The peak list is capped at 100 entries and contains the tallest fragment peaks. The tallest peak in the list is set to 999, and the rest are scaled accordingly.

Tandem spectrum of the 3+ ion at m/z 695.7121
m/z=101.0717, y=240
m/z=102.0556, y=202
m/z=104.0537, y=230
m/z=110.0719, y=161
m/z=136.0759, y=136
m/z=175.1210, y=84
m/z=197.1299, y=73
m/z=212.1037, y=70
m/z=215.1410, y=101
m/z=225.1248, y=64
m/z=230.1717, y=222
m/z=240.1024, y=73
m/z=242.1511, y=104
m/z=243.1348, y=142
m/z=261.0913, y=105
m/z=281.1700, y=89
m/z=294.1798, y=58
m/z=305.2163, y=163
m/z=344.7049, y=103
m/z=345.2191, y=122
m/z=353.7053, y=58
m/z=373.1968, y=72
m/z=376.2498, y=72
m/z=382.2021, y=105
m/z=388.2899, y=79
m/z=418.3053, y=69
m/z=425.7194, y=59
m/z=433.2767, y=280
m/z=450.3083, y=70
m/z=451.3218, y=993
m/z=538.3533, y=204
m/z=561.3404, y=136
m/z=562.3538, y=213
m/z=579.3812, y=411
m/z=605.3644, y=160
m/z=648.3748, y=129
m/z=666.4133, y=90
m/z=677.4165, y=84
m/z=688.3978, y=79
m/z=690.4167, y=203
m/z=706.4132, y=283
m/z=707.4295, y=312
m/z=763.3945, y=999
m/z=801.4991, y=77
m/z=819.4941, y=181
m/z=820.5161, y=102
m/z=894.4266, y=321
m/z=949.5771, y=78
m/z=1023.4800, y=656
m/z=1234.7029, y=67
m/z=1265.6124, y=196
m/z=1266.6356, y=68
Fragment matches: b(4) = 763.3945; y(1) = 451.3218; b(6) = 1023.4800; y(2) = 579.3812; b(5) = 894.4266; y(3) = 707.4295; b(1) = 433.2767; Q immonium = 101.0717; M immonium = 104.0537; y(2)-17 = 562.3538; y(3)-17 = 690.4167; E immonium = 102.0556; b(8) = 1265.6124; cleaved tag = 305.2163; int(EL) = 243.1348; b(2) = 561.3404; b(3) = 648.3748; int(ME) = 261.0913; int(IQ) = 242.1511; y(4) = 820.5161; int(EL-28) = 215.1410; y(5) = 949.5771; int(EL-18) = 225.1248
Hits: {"(+304.21)-QQSDMELEIQQK(+304.21)": 0.99}
Mods: a TMTpro tag on the N-terminus and a TMTpro tag on K12; Theoretical neutral mass: 2084.1069 Da; Mass error: +3.6 ppm; Explained intensity: 68%; Cleavages seen: 11 of 11; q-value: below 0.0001; Protein: Isoleucine--tRNA ligase, mitochondrial (Iars2, Q8BIJ6); Residues: 79-90; Protein's organism: Mus musculus; Observed mass: 2084.114 Da; Order taken from the database: none
Probable co-eluting peptide: (+304.21)-ATQTLQTLGEAQSK(+304.21)/3 at m/z 695.40, with y(2) = 538.3533; b(3) = 605.3644; y(3) = 666.4133; b(4) = 706.4132; b(5) = 819.4941

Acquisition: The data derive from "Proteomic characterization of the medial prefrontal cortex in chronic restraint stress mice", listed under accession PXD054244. The biological source of the sample is Mus musculus. Experimental condition: material: medial prefrontal cortex. The digest was prepared with trypsin. The instrument was Orbitrap Fusion Lumos.